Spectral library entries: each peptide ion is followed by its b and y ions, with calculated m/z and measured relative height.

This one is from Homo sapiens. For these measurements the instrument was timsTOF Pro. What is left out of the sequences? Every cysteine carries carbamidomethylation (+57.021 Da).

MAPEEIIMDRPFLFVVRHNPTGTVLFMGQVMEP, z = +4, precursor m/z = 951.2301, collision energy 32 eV
x:245.113 ab:95 ion:y2
x:376.154 ab:100 ion:y3
x:671.307 ab:74 ion:b6
x:1186.559 ab:27 ion:b10
x:1186.616 ab:69 ion:y21++
x:1276.151 ab:25 ion:b22++

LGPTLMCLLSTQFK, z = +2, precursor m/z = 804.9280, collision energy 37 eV
x:294.181 ab:72 ion:y2
x:369.213 ab:56 ion:b4
x:422.240 ab:33 ion:y3
x:482.297 ab:78 ion:b5
x:610.320 ab:78 ion:y5
x:613.338 ab:77 ion:b6
x:723.404 ab:91 ion:y6
x:773.368 ab:31 ion:b7
x:836.488 ab:83 ion:y7
x:999.537 ab:34 ion:b9
x:1127.559 ab:100 ion:y9
x:1240.643 ab:33 ion:y10
x:1495.765 ab:14 ion:y13

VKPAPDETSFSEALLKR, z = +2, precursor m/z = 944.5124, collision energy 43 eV
x:608.340 ab:75 ion:b6
x:729.462 ab:17 ion:y6
x:816.494 ab:75 ion:y7
x:1050.594 ab:94 ion:y9
x:1151.642 ab:52 ion:y10
x:1280.684 ab:67 ion:y11
x:1359.643 ab:23 ion:b13
x:1395.711 ab:17 ion:y12
x:1492.764 ab:100 ion:y13
x:1563.801 ab:17 ion:y14
x:1660.854 ab:38 ion:y15

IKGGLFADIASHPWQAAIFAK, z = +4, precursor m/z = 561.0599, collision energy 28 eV
x:365.218 ab:100 ion:y3
x:458.269 ab:43 ion:b9++
x:478.302 ab:36 ion:y4
x:516.287 ab:81 ion:y9++
x:584.817 ab:56 ion:y10++
x:620.377 ab:59 ion:y6
x:663.851 ab:34 ion:y12++
x:748.435 ab:13 ion:y7
x:802.446 ab:30 ion:b8
x:1031.567 ab:31 ion:y9
x:1326.695 ab:20 ion:y12